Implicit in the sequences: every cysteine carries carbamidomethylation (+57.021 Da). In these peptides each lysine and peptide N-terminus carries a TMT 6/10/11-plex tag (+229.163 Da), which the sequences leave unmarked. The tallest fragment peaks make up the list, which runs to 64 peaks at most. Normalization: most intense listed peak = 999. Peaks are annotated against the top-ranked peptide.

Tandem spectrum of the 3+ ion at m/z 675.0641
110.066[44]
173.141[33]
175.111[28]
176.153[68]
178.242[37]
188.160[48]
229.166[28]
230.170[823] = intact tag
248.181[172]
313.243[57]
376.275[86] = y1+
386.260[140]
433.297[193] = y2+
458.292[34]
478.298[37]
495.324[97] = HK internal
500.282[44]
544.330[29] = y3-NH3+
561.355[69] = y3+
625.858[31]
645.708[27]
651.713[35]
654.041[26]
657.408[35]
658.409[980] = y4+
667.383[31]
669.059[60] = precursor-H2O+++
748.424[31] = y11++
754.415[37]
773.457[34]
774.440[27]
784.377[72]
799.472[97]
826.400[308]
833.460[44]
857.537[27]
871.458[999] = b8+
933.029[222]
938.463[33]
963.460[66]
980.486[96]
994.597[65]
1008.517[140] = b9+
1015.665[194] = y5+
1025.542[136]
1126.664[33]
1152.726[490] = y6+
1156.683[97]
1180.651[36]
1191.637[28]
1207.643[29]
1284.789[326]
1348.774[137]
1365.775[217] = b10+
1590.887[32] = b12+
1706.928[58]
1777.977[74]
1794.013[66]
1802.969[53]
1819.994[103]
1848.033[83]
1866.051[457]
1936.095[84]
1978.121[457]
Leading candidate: GGR[Dimethyl]GGGGDHKPQGK (very likely)
Mods: dimethylation on R3 | Chemical formula: C78[13C]12H150N25[15N]3O24 | Monoisotopic mass: 2022.1691 Da | Intensity explained: 51% | Cleavages seen: 7 of 13 | Species: Homo sapiens | Observed mass: 2022.170 Da | Order taken from the database: G1-R3, G4-D8

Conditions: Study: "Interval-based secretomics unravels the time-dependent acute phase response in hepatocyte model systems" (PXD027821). Source organism: Homo sapiens. The sample: material: secretome (cell culture supernatant). Protein cleavage by trypsin. MS used: Q Exactive.